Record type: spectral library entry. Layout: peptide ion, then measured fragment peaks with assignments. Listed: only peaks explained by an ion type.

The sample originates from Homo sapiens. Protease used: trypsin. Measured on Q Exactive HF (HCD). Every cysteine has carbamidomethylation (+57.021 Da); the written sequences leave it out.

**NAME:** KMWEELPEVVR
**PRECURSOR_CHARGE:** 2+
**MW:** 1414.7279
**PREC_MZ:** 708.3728
101.108 [84] "a1"
104.053 [103] "M immonium"
158.093 [106] "y1-NH3"
159.091 [171] "W immonium"
175.119 [714] "y1"
243.116 [78] "b2-NH3"
260.142 [235] "b2"
290.133 [94] "MW-CO internal"
316.129 [69] "WE internal"
318.127 [74] "MW internal"
373.256 [88] "y3"
445.173 [73] "WEE internal"
446.222 [108] "b3"
558.257 [70] "WEEL internal"
582.326 [68] "y5-NH3"
599.352 [682] "y5"
712.435 [328] "y6"
817.390 [92] "b6"
841.478 [461] "y7"
970.518 [673] "y8"
1156.598 [1000] "y9"
1287.643 [461] "y10"
Estimated confidence: 99%

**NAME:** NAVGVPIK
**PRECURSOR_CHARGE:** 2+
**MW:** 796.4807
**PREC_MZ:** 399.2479
129.102 [694] "y1-H2O"
130.086 [465] "y1-NH3"
147.113 [543] "y1"
158.092 [816] "a2"
186.087 [364] "b2"
357.249 [1000] "y3"
513.339 [528] "y5"
612.409 [366] "y6"
Estimated confidence: 99%

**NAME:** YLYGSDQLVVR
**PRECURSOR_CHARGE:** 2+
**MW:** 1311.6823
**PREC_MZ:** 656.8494
101.071 [189] "Q immonium"
136.076 [1000] "Y immonium"
175.119 [433] "y1"
249.160 [762] "a2"
277.154 [298] "b2"
614.398 [166] "y5"
816.449 [111] "y7"
873.478 [433] "y8"
1036.542 [728] "y9"
Estimated confidence: 99%